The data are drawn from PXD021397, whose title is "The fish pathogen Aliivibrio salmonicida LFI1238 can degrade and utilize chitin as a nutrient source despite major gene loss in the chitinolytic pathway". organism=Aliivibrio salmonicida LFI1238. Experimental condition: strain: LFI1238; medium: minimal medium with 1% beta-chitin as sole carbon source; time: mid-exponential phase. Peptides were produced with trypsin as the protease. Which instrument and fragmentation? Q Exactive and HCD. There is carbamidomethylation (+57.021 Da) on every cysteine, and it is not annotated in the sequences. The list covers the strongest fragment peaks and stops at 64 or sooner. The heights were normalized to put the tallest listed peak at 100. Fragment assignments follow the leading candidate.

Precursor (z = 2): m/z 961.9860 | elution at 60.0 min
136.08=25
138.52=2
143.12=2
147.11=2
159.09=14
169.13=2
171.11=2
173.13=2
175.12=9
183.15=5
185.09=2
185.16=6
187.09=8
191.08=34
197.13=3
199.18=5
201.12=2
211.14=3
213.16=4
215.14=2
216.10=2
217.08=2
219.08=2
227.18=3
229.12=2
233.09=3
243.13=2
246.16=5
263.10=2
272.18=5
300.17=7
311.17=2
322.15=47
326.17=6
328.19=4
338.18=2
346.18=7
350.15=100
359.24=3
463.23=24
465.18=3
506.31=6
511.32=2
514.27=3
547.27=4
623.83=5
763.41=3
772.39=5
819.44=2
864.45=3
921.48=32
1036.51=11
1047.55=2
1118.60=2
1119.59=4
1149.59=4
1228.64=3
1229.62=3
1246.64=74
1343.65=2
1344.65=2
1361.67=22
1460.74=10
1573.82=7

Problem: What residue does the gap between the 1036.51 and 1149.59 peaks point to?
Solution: The peaks are 113.08 apart, matching leucine or isoleucine (L/I) with residue mass 113.08.

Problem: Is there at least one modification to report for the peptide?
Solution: No, none to report.

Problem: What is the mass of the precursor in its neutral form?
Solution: Subtract 1.00728 from the m/z and multiply the result by 2: 1921.957 Da.

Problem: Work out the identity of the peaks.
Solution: 136.08 (imm(Y)); 159.09 (imm(W)); 175.12 (y1); 183.15 (int. PL-CO); 185.16 (int. LV-CO); 201.12 (int. LD-CO); 211.14 (int. PL); 213.16 (int. LV); 229.12 (int. LD); 246.16 (y2); 272.18 (int. WL-CO); 300.17 (int. WL); 322.15 (a2); 326.17 (int. DPL); 328.19 (int. LVD); 350.15 (b2); 359.24 (y3); 463.23 (b3); 506.31 (y4); 514.27 (int. WLVD); 623.83 (y11 2+); 763.41 (y6); 864.45 (y7); 921.48 (y8); 1036.51 (y9); 1149.59 (y10); 1228.64 (y11-H2O); 1229.62 (y11-NH3); 1246.64 (y11); 1343.65 (y12-H2O); 1344.65 (y12-NH3); 1361.67 (y12); 1460.74 (y13); 1573.82 (y14)

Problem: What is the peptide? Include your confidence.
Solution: YWLVDPLDGTQEFIAR
Reliability: firm

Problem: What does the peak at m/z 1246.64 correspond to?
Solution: The annotation at m/z 1246.64 is y11, which stands for the last 11 residues (PLDGTQEFIAR), charge 1+.